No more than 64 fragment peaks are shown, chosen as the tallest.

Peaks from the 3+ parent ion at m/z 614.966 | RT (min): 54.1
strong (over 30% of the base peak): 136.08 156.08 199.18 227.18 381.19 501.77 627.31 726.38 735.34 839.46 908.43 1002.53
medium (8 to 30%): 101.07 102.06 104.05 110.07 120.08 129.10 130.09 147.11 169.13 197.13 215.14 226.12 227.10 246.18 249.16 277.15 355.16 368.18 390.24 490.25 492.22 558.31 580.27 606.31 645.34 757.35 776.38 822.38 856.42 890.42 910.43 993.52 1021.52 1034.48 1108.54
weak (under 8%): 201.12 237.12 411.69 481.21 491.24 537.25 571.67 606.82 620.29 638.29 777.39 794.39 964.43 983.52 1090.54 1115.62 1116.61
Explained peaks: [(156.08, "y1 +H"), (381.19, "y3 +PQ"), (638.29, "y5 +EQ"), (735.34, "y6 +P"), (368.18, "y6++"), (822.38, "y7 +S"), (411.69, "y7++"), (794.39, "b6"), (908.43, "b7 +N"), (1021.52, "b8 +I"), (1108.54, "b9 +S"), (491.24, "y4-H2O"), (492.22, "y4-NH3"), (645.34, "b5-H2O"), (776.38, "b6-H2O"), (890.42, "b7-H2O"), (1090.54, "b9-H2O"), (102.06, "a1"), (215.14, "a2"), (993.52, "a8"), (355.16, "int PEQ"), (580.27, "int PEQPQ"), (101.07, "immonium Q"), (104.05, "immonium M"), (110.07, "immonium H"), (136.08, "immonium Y")]
First choice: EIYRTMNISPEQPQH (near certain, 99%)
Modified residues: none
Monoisotopic mass: 1841.8730 Da
Matched intensity: 40%
Cleavages seen: 7 of 14
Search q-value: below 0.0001
Observed mass: 1841.876 Da
Stretches of unproven order: E1-M6, E11-Q12, P13-Q14
Further peaks fit a co-eluting peptide: IIYIVHDEVK (2+), giving y1 147.11, b2 227.18, y2 246.18, b3 390.24, y4 490.25, y5 627.31, y6 726.38, y7 839.46, b8 983.52, y8 1002.53

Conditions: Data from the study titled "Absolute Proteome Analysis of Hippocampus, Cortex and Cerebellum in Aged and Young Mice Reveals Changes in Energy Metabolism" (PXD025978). Species: Mus musculus. Brain regions lysed in SDS; MED FASP digestion with LysC then trypsin without cysteine alkylation; LC-MS/MS on Q Exactive HF; MaxQuant analysis with total protein approach quantification. Recorded for this sample: strain: C57BL/10J; extract: SDS lysate, MED FASP LysC and trypsin digest. The peptides come from proteins digested with trypsin. The measurements used Q Exactive HF as the mass spectrometer and HCD for fragmentation.